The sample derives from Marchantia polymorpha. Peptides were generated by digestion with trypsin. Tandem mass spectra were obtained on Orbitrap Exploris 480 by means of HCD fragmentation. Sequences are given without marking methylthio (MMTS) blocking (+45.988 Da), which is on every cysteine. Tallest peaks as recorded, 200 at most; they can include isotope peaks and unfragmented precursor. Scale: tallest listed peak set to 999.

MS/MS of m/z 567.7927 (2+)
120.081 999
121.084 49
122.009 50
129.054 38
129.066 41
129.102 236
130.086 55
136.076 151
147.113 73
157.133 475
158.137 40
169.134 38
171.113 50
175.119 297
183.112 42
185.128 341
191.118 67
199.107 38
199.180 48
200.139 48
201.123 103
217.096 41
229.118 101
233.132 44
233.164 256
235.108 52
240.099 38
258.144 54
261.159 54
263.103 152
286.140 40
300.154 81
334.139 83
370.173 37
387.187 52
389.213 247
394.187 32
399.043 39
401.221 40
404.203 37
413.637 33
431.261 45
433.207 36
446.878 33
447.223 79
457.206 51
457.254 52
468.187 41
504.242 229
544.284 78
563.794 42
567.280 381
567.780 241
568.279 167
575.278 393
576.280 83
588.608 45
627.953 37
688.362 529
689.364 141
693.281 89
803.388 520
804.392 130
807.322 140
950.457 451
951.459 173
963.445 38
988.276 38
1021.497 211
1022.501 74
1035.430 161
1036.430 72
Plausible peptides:
* LAFDLADVDR | confident, 99%
Modifications: none | Formula: C50H79N13O17 | Theoretical neutral mass: 1133.5717 Da | Backbone bonds with an ion: 8 of 9 | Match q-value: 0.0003 | Source protein: EF-hand domain-containing protein (AXG93_4363s1070, A0A176W2J9) | Location: 223-232 | Taxon: Marchantia polymorpha | Precursor neutral mass: 1133.571 Da
Assigned peaks: imm. F 120.081, imm. F iso1 121.084, a2 157.133, a2 iso1 158.137, y1 175.119, b2 185.128, int DL-28 201.123, int DL 229.118, int FD-28 235.108, int FD 263.103, int ADV 286.140, int DLA 300.154, int AFD 334.139, y3 389.213, b4 447.223, y4 504.242, y5 575.278, y5 iso1 576.280, y6 688.362, y6 iso1 689.364, y7 803.388, y7 iso1 804.392, y8 950.457, y8 iso1 951.459, y9 1021.497, y9 iso1 1022.501